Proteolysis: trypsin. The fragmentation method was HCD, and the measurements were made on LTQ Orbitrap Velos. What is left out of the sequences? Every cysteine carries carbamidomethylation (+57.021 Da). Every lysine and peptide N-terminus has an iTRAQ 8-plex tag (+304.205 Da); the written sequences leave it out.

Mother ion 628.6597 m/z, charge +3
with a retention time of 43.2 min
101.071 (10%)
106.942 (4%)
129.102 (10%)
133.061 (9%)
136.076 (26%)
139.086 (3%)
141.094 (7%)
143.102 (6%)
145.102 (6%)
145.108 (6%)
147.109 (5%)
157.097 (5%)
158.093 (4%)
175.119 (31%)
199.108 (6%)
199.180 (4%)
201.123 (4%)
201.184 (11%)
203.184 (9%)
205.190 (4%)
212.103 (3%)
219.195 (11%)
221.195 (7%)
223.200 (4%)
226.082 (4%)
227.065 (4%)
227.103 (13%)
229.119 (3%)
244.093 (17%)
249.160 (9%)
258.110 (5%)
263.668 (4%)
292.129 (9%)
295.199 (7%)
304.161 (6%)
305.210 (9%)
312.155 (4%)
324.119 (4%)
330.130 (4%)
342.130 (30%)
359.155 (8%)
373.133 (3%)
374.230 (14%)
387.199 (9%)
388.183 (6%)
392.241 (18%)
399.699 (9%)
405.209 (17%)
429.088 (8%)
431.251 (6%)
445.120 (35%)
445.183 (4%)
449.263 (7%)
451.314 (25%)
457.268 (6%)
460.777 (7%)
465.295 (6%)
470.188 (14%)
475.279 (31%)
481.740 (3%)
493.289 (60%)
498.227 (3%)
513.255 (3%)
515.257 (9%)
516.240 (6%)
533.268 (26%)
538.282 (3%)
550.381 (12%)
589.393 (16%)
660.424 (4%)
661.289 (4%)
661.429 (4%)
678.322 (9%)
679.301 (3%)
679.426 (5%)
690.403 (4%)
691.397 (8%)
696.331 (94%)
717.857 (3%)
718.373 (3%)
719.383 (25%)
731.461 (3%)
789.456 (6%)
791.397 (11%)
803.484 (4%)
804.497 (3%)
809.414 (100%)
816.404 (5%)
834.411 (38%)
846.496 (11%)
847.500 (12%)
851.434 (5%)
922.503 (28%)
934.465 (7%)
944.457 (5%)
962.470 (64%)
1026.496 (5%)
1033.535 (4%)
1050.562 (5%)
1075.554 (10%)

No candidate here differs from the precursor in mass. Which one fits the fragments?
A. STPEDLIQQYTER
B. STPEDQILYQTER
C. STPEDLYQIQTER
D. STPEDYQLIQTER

B, namely STPEDQILYQTER. Matched ions (b and y): 9 for A, 14 for B, 10 for C and 10 for D.

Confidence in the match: firm
Peak assignments: 101.07 -> imm. Q; 136.08 -> imm. Y; 158.09 -> y1-NH3; 175.12 -> y1; 199.11 -> internal TP; 227.10 -> internal PE; 244.09 -> internal DQ; 292.13 -> internal YQ; 304.16 -> y2; 305.21 -> whole tag; 324.12 -> internal PED-H2O; 342.13 -> internal PED; 359.16 -> internal QTE; 373.13 -> internal EDQ; 387.20 -> y3-H2O; 388.18 -> y3-NH3; 392.24 -> b1; 405.21 -> y3; 465.30 -> a2; 470.19 -> internal PEDQ; 475.28 -> b2-H2O; 493.29 -> b2; 515.26 -> y4-H2O; 516.24 -> y4-NH3; 533.27 -> y4; 678.32 -> y5-H2O; 679.30 -> y5-NH3; 691.40 -> a4; 696.33 -> y5; 719.38 -> b4; 791.40 -> y6-H2O; 809.41 -> y6; 816.40 -> b5-H2O; 834.41 -> b5; 922.50 -> y7; 934.47 -> a6; 944.46 -> b6-H2O; 962.47 -> b6; 1033.54 -> y8-NH3; 1050.56 -> y8; 1075.55 -> b7